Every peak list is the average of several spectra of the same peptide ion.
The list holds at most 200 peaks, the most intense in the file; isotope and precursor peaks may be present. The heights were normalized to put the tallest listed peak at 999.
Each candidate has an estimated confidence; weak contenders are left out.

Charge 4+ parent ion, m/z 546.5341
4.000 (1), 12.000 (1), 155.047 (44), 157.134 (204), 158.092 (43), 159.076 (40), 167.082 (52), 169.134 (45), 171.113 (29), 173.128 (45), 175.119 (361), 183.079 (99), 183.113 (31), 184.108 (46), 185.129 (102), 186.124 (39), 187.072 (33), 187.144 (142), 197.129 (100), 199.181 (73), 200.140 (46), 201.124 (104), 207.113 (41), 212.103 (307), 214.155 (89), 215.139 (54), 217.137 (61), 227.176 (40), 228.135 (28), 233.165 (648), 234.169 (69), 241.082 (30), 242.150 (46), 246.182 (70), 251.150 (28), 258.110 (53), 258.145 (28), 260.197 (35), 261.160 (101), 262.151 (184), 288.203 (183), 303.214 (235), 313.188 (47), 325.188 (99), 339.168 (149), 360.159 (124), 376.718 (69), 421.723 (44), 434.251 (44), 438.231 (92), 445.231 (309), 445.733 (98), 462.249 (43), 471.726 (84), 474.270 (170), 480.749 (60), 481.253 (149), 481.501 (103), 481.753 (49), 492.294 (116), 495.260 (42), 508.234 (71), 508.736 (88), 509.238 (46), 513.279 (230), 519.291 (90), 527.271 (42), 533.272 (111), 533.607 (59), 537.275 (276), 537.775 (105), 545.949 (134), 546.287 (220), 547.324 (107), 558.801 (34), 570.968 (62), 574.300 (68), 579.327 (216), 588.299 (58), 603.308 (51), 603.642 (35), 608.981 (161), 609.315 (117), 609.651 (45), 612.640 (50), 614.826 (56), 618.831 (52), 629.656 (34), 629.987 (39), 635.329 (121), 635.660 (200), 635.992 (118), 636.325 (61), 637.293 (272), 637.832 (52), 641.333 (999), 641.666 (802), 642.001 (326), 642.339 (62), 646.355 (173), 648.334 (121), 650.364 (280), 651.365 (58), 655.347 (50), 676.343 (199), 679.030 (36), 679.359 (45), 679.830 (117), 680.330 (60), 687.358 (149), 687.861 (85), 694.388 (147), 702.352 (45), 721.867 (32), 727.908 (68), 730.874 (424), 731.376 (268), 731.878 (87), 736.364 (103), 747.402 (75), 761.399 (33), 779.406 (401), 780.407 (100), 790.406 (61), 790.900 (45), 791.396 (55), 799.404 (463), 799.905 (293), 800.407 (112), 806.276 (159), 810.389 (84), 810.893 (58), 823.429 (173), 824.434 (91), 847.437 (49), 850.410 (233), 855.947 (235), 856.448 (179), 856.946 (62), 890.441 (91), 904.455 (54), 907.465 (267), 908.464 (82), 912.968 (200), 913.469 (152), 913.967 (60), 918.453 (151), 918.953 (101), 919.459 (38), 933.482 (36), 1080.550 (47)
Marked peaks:
  175.119 y(1) +R
  303.214 y(2) +K
  519.291 y(4) +SE
  648.334 y(5) +E
  747.402 y(6) +V
  933.482 y(7) +W
  1080.550 y(8) +F
  618.831 y(9)²⁺ +R
  687.358 y(10)²⁺ +H
  730.874 y(11)²⁺ +S
  799.404 y(12)²⁺ +H
  533.272 y(12)³⁺
  855.947 y(13)²⁺ +L
  570.968 y(13)³⁺
  481.501 y(15)⁴⁺ +PN[+0.9840]
  261.160 b(2) +FL
  158.092 y(1)-NH3
  721.867 y(11)-H2O²⁺
  790.406 y(12)-H2O²⁺
  847.437 y(13)-NH3²⁺
  904.455 y(14)-H2O²⁺
  233.165 a(2)
  234.169 a(2) 13C
  481.753 y(15)⁴⁺ 13C
  533.607 y(12)³⁺ 13C
  687.861 y(10)²⁺ 13C
  731.376 y(11)²⁺ 13C
  731.878 y(11)²⁺ 13C2
  790.900 y(12)-H2O²⁺ 13C
  791.396 y(12)-H2O²⁺ 13C2
  799.905 y(12)²⁺ 13C
  800.407 y(12)²⁺ 13C2
  856.448 y(13)²⁺ 13C
  856.946 y(13)²⁺ 13C2
Leading candidate: FLPN[+0.9840]LHSHRFWVESEKR
Match probability: 99%
Next best: none close
PTMs: deamidation on N4; Monoisotopic mass: 2182.1072 Da; Explained intensity: 27%; Bond coverage: 13 of 16

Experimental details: The sample was sourced from Escherichia coli. Fragmentation | HCD.